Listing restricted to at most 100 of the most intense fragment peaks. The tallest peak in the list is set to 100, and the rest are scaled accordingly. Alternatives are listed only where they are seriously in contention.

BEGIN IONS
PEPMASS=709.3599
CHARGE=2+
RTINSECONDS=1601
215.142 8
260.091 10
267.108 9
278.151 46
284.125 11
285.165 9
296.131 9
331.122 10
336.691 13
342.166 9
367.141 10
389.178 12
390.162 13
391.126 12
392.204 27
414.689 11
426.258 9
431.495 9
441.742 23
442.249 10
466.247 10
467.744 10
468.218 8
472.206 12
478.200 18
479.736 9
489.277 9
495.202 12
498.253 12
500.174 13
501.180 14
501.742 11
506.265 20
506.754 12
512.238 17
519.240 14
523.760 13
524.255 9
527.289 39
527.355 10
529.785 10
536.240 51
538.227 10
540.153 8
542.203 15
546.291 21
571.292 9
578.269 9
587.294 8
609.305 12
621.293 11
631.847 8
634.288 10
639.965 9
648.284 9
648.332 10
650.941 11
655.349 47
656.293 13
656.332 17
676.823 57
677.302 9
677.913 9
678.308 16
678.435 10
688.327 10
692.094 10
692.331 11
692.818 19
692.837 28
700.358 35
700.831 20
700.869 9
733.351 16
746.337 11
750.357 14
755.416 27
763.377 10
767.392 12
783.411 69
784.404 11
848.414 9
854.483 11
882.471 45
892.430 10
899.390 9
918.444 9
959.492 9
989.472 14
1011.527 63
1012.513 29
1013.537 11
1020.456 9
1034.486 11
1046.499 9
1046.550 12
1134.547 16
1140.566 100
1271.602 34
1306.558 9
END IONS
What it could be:
1. (cam)-RALEQQVEEMK [50%]
2. something unlisted [50%]
Measured neutral mass: 1416.705 Da
Fragment assignments: 278.151 -> y2 | 285.165 -> b2 | 389.178 -> y3-H2O | 390.162 -> y3-NH3 | 392.204 -> b6²⁺ | 441.742 -> b7²⁺ | 501.742 -> y8-H2O²⁺ | 506.265 -> b8²⁺ | 527.289 -> b4 | 536.240 -> y4 | 655.349 -> b5 | 700.358 -> p-H2O²⁺ | 746.337 -> y6-NH3 | 755.416 -> a6 | 763.377 -> y6 | 783.411 -> b6 | 854.483 -> a7 | 882.471 -> b7 | 1011.527 -> b8 | 1020.456 -> y8 | 1140.566 -> b9 | 1271.602 -> b10

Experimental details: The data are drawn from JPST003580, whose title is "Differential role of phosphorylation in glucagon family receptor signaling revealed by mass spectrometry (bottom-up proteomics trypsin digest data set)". The sample is from Homo sapiens. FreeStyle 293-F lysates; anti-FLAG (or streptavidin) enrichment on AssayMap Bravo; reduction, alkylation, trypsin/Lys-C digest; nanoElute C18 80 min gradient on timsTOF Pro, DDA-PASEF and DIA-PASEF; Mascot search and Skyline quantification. The protein sample was treated with trypsin for digestion.